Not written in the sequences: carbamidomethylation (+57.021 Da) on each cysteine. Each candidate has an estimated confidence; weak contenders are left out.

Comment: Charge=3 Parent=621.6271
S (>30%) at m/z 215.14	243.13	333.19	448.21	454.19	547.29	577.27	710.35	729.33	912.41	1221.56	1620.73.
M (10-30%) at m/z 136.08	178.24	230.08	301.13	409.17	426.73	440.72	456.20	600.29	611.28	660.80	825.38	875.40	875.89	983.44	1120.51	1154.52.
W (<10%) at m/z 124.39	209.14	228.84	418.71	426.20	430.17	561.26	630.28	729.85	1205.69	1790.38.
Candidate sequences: {"IEYHVTHASDYVDTGR": "high"}
Modified residues: none | Molecular formula: C81H119N23O28 | Calculated mass: 1861.8595 Da | Error: -0.0 ppm | Cleavages seen: 13 of 15 | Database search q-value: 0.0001 | Protein match: Syntaxin-1A isoform X5 (LOC113491702, A0A7E5V8M2) | Position in protein: 236-251 | Measured neutral mass: 1861.859 Da | Stretches of unproven order: T14-R16
Peaks accounted for: {"y_3+ +TGR": 333.19, "y_4+ +D": 448.21, "y_5+ +V": 547.29, "y_6+ +Y": 710.35, "y_7+ +D": 825.38, "y_8+ +S": 912.41, "y_9+ +A": 983.44, "y_10+ +H": 1120.51, "y_11+ +T": 1221.56, "y_11++": 611.28, "y_12++ +V": 660.80, "y_13++ +H": 729.33, "y_14+ +Y": 1620.73, "y_15++ +E": 875.40, "b_2+ +IE": 243.13, "b_7++": 440.72, "b_10++ +ASD": 577.27, "a_2+": 215.14, "internal-YH": 301.13, "internal-EYH": 430.17, "imm(Y)": 136.08}

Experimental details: Species in the dataset: Spodoptera frugiperda and Trichoplusia ni. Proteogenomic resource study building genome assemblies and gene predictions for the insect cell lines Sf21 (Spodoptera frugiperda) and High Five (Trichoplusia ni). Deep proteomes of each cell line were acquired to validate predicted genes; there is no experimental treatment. Sample details: strain: High Five; material: cells; extract: tryptic peptides, high pH reversed-phase prefractionated; method: MaxQuant Andromeda peak list, HCD FTMS. Enzyme used for proteolysis: trypsin. Where isotope peaks gave a fragment's charge, it was converted to its singly charged m/z.